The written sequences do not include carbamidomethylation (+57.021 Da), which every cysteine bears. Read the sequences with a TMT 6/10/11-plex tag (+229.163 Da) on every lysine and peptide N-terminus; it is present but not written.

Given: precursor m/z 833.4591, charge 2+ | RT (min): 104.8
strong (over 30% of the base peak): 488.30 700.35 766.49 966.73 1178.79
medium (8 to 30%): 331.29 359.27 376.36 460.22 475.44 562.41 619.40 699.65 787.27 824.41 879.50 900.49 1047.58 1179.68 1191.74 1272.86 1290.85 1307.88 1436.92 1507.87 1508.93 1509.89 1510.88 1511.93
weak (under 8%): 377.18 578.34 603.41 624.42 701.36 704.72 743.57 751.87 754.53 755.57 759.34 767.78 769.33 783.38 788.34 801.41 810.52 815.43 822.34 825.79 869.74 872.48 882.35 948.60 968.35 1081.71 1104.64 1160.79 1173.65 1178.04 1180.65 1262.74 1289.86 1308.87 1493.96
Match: EEPDSIFGSVK - 0.99
Formula: C69[13C]8H122N14[15N]2O24
Calculated monoisotopic mass: 1664.9027 Da
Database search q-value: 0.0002
Source protein: F-box domain-containing protein (PAPYR_6059, A0ABQ8UL77)
Location: 69-79
Organism: Paratrimastix pyriformis
Order not fixed by the main ion series: none
Interpreted peaks: a_1 = 331.29; b_1 = 359.27; y_1 = 376.36; y_1 isotope = 377.18; a_2 = 460.22; y_2 = 475.44; b_2 = 488.30; y_3 = 562.41; y_4 = 619.40; b_4 = 700.35; b_4 isotope = 701.36; a_5 = 759.34; y_5 = 766.49; b_5-H2O = 769.33; b_5 = 787.27; b_5 isotope = 788.34; precursor-H2O++ = 824.41; a_6 = 872.48; y_6 = 879.50; b_6 = 900.49; y_7-H2O = 948.60; y_7 = 966.73; b_7 = 1047.58; y_8 = 1081.71; b_8 = 1104.64; y_9-H2O = 1160.79; b_9-H2O = 1173.65; y_9 = 1178.79; y_9 isotope = 1179.68; b_9 = 1191.74; a_10 = 1262.74; y_10-H2O = 1289.86; b_10 or y_10-NH3 = 1290.85; y_10 = 1307.88; y_10 isotope = 1308.87

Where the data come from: The sample analysed here came from Paratrimastix pyriformis. Recorded for this sample: material: cells; tmt channels: differential centrifugation subcellular fractions (LOPIT). Proteins were cut into peptides with trypsin. The mass spectrometer used was Orbitrap Fusion, with CID as the fragmentation method. Expect fragment mass errors of up to 0.5 m/z.